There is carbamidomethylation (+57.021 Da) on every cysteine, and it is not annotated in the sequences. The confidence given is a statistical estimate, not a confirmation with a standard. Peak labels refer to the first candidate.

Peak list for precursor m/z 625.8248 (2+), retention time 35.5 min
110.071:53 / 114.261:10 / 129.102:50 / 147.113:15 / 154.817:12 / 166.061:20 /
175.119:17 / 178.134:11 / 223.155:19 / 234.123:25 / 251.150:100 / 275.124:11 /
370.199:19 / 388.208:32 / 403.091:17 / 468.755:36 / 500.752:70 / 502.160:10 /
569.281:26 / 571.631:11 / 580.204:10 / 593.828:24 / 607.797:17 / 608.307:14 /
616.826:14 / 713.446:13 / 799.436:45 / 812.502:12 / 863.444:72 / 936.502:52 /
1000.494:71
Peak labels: 110.07: immonium H; 175.12: y1+; 223.16: a2+; 251.15: b2+; 275.12: int HH; 370.20: b3-H2O+; 388.21: b3+; 468.76: y9-CH4SO++; 500.75: y9++; 569.28: y10++; 593.83: precursor-CH4SO++; 799.44: y8-CH4SO+; 863.44: y8+; 936.50: y9-CH4SO+; 1000.49: y9+
Proposed peptides: {"LHHGGQVSLM[+15.9949]R": "probable"}
Mods: oxidation on M10
Monoisotopic mass: 1249.6350 Da
Intensity explained: 71%
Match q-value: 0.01
Measured neutral mass: 1249.635 Da
Residues the ladder does not order: G4-M10

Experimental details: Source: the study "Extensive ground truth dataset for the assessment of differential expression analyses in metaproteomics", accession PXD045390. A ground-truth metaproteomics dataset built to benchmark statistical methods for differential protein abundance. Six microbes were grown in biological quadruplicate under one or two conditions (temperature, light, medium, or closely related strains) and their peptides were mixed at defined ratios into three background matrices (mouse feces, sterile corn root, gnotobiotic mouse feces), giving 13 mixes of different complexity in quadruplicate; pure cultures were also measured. The protease here was trypsin. The spectra come from Orbitrap Exploris 480, and fragmentation was by HCD.